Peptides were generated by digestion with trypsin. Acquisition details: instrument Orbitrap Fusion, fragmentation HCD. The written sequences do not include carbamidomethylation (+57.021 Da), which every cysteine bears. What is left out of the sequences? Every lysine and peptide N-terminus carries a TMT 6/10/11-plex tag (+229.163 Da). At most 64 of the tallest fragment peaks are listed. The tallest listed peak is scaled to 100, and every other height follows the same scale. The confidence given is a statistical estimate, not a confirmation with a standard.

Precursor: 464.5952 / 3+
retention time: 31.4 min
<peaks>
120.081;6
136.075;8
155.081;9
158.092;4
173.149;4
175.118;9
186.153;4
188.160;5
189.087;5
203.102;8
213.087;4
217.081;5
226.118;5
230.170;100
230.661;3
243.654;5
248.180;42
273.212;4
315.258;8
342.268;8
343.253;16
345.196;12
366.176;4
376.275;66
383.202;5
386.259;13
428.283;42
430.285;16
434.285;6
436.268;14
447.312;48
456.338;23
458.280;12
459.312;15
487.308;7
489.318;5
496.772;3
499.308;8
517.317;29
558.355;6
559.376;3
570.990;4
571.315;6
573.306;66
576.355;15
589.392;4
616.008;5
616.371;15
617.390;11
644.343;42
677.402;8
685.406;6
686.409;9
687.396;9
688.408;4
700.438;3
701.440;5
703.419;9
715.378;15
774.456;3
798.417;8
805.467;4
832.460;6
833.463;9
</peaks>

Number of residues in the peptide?
Residue count: 9.

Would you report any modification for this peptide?
No, there is none to report.

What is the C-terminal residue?
K, that is, lysine.

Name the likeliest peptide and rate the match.
- DIDAATEAK [0.99]

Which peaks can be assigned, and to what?
ion	m/z
intact tag	230.170
y1	376.275
b3	573.306
y2	447.312
b4	644.343
a2	430.285
b5	715.378
y3	576.355
b2	458.280
b1	345.196
b6-H2O	798.417
y4	677.402

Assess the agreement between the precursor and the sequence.
From the calculated m/z, 464.5976, an error of -5.2 ppm follows.

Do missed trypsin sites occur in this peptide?
None present.